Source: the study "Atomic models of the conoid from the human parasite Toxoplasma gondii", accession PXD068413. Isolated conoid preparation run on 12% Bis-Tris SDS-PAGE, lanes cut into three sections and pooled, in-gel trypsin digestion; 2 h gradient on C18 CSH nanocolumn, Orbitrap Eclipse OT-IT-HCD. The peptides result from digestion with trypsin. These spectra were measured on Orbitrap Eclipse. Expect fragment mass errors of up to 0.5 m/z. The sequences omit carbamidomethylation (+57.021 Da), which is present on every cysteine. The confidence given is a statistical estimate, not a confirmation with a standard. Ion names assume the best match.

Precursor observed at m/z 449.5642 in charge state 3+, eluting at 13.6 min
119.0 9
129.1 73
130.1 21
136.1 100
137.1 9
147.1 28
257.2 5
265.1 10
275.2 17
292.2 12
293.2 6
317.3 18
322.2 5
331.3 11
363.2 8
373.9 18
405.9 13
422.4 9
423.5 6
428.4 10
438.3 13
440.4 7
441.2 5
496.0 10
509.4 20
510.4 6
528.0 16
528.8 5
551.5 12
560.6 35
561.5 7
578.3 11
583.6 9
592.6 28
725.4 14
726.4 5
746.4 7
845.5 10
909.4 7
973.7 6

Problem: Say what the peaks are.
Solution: 129.1 (y1-18); 136.1 (immonium Y); 147.1 (y1); 265.1 (a2); 275.2 (y2); 363.2 (b5^2); 438.3 (y3); 509.4 (y4); 510.4 (y4 iso1); 528.0 (y8^2 or b8-18^2); 578.3 (b4); 583.6 (y9-18^2); 592.6 (y9^2); 725.4 (b5); 726.4 (b5 iso1); 909.4 (b7)

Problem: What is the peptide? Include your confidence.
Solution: YEREM(ox)IAYKK
P(correct): 0.99

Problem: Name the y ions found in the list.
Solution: y1, y2, y3, y4 and y9.

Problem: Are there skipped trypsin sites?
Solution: 2, C-terminal to R3 and K9.

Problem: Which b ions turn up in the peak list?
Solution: b4, b5 and b7.

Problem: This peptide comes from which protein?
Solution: HMG (High mobility group) box domain-containing protein (TGME49_210408, A0A125YGR9), residues 82 to 91.